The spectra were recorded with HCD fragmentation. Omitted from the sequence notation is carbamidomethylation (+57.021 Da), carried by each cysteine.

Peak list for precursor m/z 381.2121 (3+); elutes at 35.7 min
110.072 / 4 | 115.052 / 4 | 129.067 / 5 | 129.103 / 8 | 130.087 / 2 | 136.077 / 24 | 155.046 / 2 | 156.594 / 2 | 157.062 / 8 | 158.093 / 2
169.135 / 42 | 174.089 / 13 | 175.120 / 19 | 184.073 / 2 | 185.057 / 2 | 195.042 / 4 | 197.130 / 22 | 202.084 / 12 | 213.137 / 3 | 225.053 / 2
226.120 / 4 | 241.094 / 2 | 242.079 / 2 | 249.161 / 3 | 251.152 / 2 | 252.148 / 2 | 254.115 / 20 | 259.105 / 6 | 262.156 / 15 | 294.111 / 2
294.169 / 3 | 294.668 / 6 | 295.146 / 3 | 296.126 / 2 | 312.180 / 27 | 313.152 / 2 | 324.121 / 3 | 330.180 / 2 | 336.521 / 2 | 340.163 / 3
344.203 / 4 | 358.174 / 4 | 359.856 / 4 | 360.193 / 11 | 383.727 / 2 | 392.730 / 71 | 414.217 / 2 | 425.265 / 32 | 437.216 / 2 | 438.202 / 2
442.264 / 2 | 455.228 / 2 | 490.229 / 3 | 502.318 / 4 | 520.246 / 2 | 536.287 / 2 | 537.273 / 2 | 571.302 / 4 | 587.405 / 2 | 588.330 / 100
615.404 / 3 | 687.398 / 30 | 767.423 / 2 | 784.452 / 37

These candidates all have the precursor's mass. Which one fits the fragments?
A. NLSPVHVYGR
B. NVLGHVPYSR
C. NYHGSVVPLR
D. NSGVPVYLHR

The answer is NSGVPVYLHR, option D.

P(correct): 99%
Fragment matches:
* 175.120 = y1
* 312.180 = y2
* 156.594 = y2^2
* 425.265 = y3
* 213.137 = y3^2
* 588.330 = y4
* 294.668 = y4^2
* 687.398 = y5
* 344.203 = y5^2
* 784.452 = y6
* 392.730 = y6^2
* 442.264 = y7^2
* 202.084 = b2
* 259.105 = b3
* 358.174 = b4
* 455.228 = b5
* 158.093 = y1-NH3
* 294.169 = y2-H2O
* 571.302 = y4-NH3
* 767.423 = y6-NH3
* 184.073 = b2-H2O
* 185.057 = b2-NH3
* 241.094 = b3-H2O
* 242.079 = b3-NH3
* 340.163 = b4-H2O
* 437.216 = b5-H2O
* 438.202 = b5-NH3
* 536.287 = b6-H2O
* 537.273 = b6-NH3
* 174.089 = a2
* 330.180 = a4
* 169.135 = internal VP-CO
* 197.130 = internal VP
* 251.152 = internal LH
* 360.193 = internal PVY
* 414.217 = internal YLH
* 110.072 = H immonium
* 136.077 = Y immonium